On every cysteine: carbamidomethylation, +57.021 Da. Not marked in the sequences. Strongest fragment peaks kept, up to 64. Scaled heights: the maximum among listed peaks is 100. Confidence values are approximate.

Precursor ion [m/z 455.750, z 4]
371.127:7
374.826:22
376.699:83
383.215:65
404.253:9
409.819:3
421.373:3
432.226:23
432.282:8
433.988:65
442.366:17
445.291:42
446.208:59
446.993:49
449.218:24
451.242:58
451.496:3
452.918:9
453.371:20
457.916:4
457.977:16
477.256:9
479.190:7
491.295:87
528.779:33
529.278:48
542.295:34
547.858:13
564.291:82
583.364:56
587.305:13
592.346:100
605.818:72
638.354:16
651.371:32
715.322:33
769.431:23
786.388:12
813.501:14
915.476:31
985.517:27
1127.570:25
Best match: SGTKRPASEAAATTSTKR
ID confidence: strong
Mods: none | Molecular formula: C73H130N26O28 | Calculated mass: 1818.9548 Da | Share of listed intensity explained: 42% | Bonds covered: 6 of 17 | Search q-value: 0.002 | Measured neutral mass: 1818.971 Da | Order taken from the database: G2-A10, S15-R18
Interpreted peaks: y17^4 (433.988), b9-17^2 (449.218), precursor-18^4 (451.242), precursor-17^4 (451.496), y4 (491.295), b11^2 (528.779), b12^2 (564.291), y5 (592.346), b13-18^2 (605.818), b10 (985.517), b12 (1127.570)

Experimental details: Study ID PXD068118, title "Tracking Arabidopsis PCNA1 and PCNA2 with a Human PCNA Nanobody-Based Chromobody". The sample was sourced from Arabidopsis thaliana. Recorded for this sample: material: flower buds; genotype: pPCNA1-PCNA1-TagRFP expressing; treatment: pull-down with RFP-Trap; extract: formaldehyde cross-linked RFP-Trap immunoprecipitate. Enzyme: trypsin. The instrument was timsTOF Pro 2.